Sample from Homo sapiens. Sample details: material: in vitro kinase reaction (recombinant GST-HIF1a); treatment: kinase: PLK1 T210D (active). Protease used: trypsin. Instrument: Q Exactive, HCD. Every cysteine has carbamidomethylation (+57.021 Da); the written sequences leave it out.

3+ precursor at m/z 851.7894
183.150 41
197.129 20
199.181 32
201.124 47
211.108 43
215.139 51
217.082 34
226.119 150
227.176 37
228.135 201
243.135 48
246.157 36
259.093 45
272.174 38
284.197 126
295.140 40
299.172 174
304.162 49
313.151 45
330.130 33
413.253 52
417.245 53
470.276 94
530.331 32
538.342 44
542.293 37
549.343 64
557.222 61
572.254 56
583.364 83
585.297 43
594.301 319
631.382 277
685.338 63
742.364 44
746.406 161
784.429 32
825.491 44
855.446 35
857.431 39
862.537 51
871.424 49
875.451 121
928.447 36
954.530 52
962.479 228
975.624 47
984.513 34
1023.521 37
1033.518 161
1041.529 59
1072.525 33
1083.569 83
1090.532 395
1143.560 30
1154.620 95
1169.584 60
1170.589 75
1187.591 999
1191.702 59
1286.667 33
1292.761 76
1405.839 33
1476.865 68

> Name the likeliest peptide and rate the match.
GLLWLLEEEALVPGASEDTLLER - confident, 99%

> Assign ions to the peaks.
{"y2": 304.16, "y3": 417.25, "y4": 530.33, "y5": 631.38, "y6": 746.41, "y7": 875.45, "y8": 962.48, "y9": 1033.52, "y10": 1090.53, "y11": 1187.59, "y11^2+": 594.30, "y12": 1286.67, "b3": 284.20, "b4": 470.28, "b5": 583.36, "b7": 825.49, "b8": 954.53, "b9": 1083.57, "b10": 1154.62, "y7-H2O": 857.43, "y10-H2O": 1072.53, "y11-H2O": 1169.58, "y11-H2O^2+": 585.30, "internal-VP": 197.13, "internal-LL-CO": 199.18, "internal-TL": 215.14, "internal-SE": 217.08, "internal-PGA": 226.12, "internal-LL": 227.18, "internal-LE": 243.14, "internal-EE": 259.09, "internal-PGAS": 313.15, "internal-EEA": 330.13, "internal-LLW": 413.25, "internal-PGASED": 557.22, "y11-H2O M+1": 1170.59}
Probably mixed in: VQALTTDISLIFAALK [z=2] - b2 228.14, b3 299.17, y5 549.34, y8 862.54, y9 975.62, y11 1191.70, y13 1405.84, y14 1476.87